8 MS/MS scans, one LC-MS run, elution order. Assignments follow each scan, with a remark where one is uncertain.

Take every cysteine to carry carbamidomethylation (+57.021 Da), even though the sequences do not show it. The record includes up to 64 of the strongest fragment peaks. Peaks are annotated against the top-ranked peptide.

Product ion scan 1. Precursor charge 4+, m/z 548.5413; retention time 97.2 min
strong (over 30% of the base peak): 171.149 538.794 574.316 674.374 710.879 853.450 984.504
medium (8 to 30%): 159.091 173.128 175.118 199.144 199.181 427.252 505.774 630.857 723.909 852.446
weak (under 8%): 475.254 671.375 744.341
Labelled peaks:
m/z 574.316: y11²⁺
m/z 630.857: y12²⁺ +L
m/z 674.374: y13²⁺ +S
m/z 723.909: y14²⁺ +V
m/z 199.144: b2 +VV
m/z 744.341: b8
m/z 171.149: a2
Ranking: {"VVMGGDGQVSLGNTVMKGNAKK via the M+1 peak": 0.60}

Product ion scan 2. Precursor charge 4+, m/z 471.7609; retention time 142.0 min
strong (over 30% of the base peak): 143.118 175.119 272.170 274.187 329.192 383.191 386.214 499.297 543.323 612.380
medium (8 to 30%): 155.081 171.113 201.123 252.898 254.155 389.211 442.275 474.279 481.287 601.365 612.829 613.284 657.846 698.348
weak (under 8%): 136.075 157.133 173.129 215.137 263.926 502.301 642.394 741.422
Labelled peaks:
m/z 175.119: y1 +R
m/z 274.187: y2 +V
m/z 389.211: y3 +D
m/z 502.301: y4 +I
m/z 601.365: y5 +V
Ranking: {"AALEDVKAQDIQVIDVR via the M+1 peak": 0.90}
Modified residues: none
Theoretical neutral mass: 1882.0160 Da
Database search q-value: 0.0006
Protein: Ribosomal silencing factor RsfS (rsfS, Q88DL6)

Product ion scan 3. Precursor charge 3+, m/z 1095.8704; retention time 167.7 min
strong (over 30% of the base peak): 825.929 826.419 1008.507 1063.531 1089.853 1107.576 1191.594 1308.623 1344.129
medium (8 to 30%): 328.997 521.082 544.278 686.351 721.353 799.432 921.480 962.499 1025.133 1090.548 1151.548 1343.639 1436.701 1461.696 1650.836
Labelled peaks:
m/z 721.353: y6
m/z 921.480: y8 +TV
m/z 1008.507: y9 +S
m/z 1107.576: y10 +V
m/z 1343.639: y25²⁺
m/z 1090.548: y10-NH3
m/z 1089.853: precursor-NH3³⁺
m/z 1344.129: y25²⁺ isotope
Ranking: {"VLESAVANAEHNEGADVDDLKVSTVFVNEGR via the M+1 peak": 0.35}

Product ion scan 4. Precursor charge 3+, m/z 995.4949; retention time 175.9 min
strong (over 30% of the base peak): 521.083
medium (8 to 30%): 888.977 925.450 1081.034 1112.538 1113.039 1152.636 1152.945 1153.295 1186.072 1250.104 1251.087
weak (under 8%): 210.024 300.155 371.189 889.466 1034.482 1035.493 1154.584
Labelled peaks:
m/z 925.450: y17²⁺
m/z 1034.482: y19²⁺ +AM(ox)
m/z 1112.538: y21²⁺ +GV
m/z 1186.072: y22²⁺ +F
m/z 1250.104: y23²⁺ +Q
m/z 300.155: b3 +AVE
m/z 371.189: b4 +A
m/z 1081.034: b20-H2O²⁺
m/z 1113.039: y21²⁺ isotope
Ranking: {"AVEALQFGVAM(ox)PRPGYNVYVMGEPGTGR via the M+2 peak": 0.75, "AVEALQFGVAMPRPGYNVYVM(ox)GEPGTGR via the M+2 peak": 0.10}
Same sequence; the site is what is uncertain.
Protein: endopeptidase La (PP_0680, Q88Q18)

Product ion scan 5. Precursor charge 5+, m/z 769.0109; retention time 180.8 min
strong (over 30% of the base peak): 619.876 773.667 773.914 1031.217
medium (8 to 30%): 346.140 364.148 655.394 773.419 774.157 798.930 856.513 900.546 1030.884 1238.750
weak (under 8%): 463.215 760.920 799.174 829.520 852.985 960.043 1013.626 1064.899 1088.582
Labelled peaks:
m/z 856.513: y8
m/z 760.920: y15²⁺
m/z 852.985: y17²⁺ +AL
m/z 960.043: y19²⁺ +TL
m/z 1030.884: y29³⁺
m/z 364.148: b3 +FSE
m/z 463.215: b4 +V
m/z 346.140: b3-H2O
m/z 1031.217: y29³⁺ isotope
Ranking: {"FSEVLATPQYDEQKSPVTLALGHDIGGKPVITDLAK via the M+3 peak": 0.55}

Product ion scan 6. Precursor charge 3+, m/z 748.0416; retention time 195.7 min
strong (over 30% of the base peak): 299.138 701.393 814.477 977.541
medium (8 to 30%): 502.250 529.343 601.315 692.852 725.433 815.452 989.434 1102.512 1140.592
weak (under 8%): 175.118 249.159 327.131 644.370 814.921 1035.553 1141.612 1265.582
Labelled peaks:
m/z 175.118: y1 +R
m/z 529.343: y4 +LIQ
m/z 644.370: y5 +D
m/z 701.393: y6 +G
m/z 814.477: y7 +I
m/z 977.541: y8 +Y
m/z 1140.592: y9 +Y
m/z 989.434: b9
m/z 1102.512: b10 +I
m/z 1265.582: b11 +Y
m/z 299.138: internal YY-CO
m/z 327.131: internal YY
Ranking: {"SAN(deam)CLKAENIYYIGDLIQR": 0.45, "SANCLKAEN(deam)IYYIGDLIQR": 0.40}
Same sequence; the site is what is uncertain.
Protein: DNA-directed RNA polymerase subunit alpha (rpoA, Q88QL1)

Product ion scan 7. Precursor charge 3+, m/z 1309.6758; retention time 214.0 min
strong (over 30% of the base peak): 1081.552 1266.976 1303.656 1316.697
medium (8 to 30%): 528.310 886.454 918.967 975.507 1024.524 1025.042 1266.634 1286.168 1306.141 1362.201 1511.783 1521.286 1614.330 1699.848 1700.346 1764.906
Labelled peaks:
m/z 1316.697: y13
m/z 1764.906: y17
m/z 1286.168: y24²⁺
m/z 1699.848: y32²⁺
m/z 1266.634: y37³⁺
m/z 528.310: b6
m/z 886.454: b10
m/z 1024.524: b20²⁺
m/z 1081.552: b21²⁺ +N
m/z 1362.201: b26²⁺
m/z 1511.783: y28-H2O²⁺
m/z 1303.656: precursor-NH3³⁺
m/z 1266.976: y37³⁺ isotope
m/z 1700.346: y32²⁺ isotope
Ranking: {"KGSGVVTAADIQLDHDVEIVNPDHVIANLASNGALNMK via the M+1 peak": 0.45, "KGSGVVTAADIQ(deam)LDHDVEIVNPDHVIANLASNGALNMK": 0.15}
The 1 Da shift has two readings: isotope or deamidation.

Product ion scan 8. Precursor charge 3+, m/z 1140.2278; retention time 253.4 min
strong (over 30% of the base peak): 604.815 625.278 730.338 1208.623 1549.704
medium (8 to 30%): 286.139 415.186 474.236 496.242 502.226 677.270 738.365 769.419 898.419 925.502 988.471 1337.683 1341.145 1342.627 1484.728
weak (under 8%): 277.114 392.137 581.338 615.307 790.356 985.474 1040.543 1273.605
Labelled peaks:
m/z 581.338: y5
m/z 769.419: y7 +TS
m/z 925.502: y9 +GV
m/z 1040.543: y10 +D
m/z 1208.623: y12 +PA
m/z 604.815: y12²⁺
m/z 1337.683: y13 +E
m/z 1484.728: y14 +F
m/z 1341.145: y24²⁺
m/z 496.242: b5
m/z 625.278: b6 +E
m/z 738.365: b7 +I
m/z 730.338: b13²⁺
m/z 286.139: internal IGD
m/z 502.226: internal QFEP
Ranking: {"Q(-nh3)VIGDEISDDYIKSFLQFEPADGVTSPSLHK": 0.35}

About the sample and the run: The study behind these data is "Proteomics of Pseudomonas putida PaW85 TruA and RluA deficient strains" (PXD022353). Sample organism: Pseudomonas putida KT2440. Experimental condition: strain: PaW85 (KT2440 isogenic); material: whole cells; genotype: wild type; medium: M9 glucose + casamino acids; time: mid-log phase. Peptides were produced with trypsin as the protease. Instrument for these spectra: LTQ Orbitrap XL.